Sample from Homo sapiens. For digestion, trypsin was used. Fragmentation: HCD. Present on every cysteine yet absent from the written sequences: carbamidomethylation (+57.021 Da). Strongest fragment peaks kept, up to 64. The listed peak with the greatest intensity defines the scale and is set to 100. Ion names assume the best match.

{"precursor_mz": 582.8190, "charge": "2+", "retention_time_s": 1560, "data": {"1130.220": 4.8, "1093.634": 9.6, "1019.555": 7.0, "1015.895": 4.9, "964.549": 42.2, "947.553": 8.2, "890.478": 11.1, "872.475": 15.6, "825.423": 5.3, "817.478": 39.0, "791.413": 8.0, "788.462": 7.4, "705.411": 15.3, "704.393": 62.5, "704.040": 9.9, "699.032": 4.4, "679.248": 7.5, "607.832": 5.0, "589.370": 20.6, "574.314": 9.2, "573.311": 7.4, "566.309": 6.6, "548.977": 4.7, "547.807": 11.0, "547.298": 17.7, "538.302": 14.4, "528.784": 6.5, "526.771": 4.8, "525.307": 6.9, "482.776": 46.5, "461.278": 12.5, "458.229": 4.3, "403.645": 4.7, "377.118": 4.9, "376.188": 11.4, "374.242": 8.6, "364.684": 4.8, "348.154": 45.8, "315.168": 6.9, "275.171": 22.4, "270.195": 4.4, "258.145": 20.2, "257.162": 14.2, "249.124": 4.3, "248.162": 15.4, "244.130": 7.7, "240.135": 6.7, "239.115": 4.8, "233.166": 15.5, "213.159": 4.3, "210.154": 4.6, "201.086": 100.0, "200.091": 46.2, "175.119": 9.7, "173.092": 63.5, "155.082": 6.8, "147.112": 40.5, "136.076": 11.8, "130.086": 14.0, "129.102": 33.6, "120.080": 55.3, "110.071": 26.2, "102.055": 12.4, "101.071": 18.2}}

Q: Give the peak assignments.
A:
mz,ion
147.112,y1
275.171,y2
374.242,y3
461.278,y4
589.370,y5
704.393,y6
817.478,y7
964.549,y8
482.776,y8++
547.298,y9++
201.086,b2
348.154,b3
890.478,b8
129.102,y1-H2O
130.086,y1-NH3
257.162,y2-H2O
258.145,y2-NH3
538.302,y9-H2O++
173.092,a2
574.314,precursor-NH3++
244.130,internal N(deam)K
315.168,internal SVQ
376.188,internal FLN(deam)
101.071,imm Q
102.055,imm E
120.080,imm F

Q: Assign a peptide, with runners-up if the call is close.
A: AEFLN(deam)KSVQK (99%)

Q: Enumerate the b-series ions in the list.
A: b2, b3 and b8.

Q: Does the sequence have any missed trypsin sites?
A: Missed after K6; count 1.

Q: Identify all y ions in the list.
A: y1, y2, y3, y4, y5, y6, y7, y8 and y9.

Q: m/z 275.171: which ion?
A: That's y2 at m/z 275.171, in other words the last 2 residues (QK), charge 1+.